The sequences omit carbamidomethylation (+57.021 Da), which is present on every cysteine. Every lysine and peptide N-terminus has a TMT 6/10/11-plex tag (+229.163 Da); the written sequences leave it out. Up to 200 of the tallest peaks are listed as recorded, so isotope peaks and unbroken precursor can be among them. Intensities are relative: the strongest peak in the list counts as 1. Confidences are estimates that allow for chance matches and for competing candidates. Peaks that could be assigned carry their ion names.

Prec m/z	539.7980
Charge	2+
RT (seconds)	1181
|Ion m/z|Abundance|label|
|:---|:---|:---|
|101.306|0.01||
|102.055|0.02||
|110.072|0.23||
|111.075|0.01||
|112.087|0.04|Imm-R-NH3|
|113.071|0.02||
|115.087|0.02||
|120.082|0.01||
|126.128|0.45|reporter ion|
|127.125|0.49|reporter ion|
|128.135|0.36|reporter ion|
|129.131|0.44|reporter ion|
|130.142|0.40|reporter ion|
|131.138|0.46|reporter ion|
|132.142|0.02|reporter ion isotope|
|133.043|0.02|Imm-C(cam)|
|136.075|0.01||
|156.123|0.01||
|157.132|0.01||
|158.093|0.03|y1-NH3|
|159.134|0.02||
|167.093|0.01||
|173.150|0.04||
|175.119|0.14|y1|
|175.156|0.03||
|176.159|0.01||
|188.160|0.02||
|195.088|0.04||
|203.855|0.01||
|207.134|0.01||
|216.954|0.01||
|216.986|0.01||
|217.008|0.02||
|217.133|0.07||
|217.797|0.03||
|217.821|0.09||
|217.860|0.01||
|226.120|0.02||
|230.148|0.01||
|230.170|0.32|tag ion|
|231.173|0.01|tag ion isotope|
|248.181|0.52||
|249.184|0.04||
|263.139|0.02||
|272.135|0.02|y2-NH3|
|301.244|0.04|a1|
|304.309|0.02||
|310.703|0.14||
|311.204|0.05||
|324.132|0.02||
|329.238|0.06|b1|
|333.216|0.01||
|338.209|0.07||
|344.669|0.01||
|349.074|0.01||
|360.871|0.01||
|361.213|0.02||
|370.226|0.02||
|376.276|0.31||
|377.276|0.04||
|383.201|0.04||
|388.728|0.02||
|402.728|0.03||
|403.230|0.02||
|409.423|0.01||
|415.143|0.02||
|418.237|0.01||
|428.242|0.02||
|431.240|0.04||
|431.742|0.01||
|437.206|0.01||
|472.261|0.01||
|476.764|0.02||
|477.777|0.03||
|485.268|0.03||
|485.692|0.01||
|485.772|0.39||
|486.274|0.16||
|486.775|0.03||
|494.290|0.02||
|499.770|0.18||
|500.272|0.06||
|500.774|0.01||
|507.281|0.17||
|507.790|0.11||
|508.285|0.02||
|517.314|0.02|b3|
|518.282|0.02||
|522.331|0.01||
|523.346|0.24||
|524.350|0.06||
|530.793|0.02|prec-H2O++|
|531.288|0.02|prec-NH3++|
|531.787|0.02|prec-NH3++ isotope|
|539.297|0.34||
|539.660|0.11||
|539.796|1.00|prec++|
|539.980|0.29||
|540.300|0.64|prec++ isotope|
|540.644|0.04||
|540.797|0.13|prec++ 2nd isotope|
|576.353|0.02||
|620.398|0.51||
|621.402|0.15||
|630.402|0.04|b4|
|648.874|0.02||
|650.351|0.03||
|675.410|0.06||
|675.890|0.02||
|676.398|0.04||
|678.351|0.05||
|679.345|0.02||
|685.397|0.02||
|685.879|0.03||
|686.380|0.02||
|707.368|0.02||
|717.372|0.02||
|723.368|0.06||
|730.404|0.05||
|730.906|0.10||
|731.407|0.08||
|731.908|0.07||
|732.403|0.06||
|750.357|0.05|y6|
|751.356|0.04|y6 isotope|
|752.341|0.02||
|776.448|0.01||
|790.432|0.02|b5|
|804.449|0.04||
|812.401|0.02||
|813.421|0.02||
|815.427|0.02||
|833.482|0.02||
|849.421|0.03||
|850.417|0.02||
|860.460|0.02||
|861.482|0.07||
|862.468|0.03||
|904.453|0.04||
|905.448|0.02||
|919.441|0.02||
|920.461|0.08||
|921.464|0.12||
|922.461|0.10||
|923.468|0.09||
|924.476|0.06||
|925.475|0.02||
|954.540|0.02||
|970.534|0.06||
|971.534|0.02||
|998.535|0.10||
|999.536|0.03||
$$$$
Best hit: VTSLCNR, probable, 90%
Modified residues: only the fixed ones | Bonds covered: 5 of 6 | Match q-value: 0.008 | Protein's organism: Rattus norvegicus | Order not shown by the fragments: T2-S3

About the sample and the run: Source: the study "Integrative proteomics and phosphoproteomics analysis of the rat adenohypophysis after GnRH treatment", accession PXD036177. Source species: Rattus norvegicus. Conditions of this sample: material: adenohypophysis; multiplexed conditions: negative control and GnRH (gonadorelin) treated. enzyme=trypsin. MS/MS on Q Exactive HF, fragmentation by HCD.